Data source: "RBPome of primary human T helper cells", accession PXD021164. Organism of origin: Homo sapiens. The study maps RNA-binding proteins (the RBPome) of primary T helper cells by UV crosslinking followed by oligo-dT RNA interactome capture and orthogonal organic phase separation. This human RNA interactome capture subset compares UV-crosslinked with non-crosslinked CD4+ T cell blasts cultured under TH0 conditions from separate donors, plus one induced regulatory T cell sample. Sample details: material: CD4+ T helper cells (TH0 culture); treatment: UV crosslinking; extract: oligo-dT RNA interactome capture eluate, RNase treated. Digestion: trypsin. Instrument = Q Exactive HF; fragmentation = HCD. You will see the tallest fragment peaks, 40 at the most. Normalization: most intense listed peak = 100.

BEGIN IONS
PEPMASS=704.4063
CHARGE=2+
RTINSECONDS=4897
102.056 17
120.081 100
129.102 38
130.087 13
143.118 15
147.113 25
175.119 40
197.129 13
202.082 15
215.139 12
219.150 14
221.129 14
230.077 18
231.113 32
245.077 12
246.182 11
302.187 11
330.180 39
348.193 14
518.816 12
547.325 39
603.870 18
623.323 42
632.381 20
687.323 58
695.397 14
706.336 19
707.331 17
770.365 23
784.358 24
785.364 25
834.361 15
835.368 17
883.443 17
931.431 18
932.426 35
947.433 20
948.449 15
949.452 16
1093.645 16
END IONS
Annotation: y(1) +R (175.119) | y(9)^2+ (518.816) | y(10) +G (1093.645) | y(10)^2+ (547.325) | y(11)^2+ +L (603.870) | y(12)^2+ +G (632.381) | b(3) +SGG (202.082) | prec-18^2+ (695.397)
Match: SGGLGGSH[Carbamidomethyl]ALLLLR
Match confidence: 35%
Precursor neutral mass: 1406.798 Da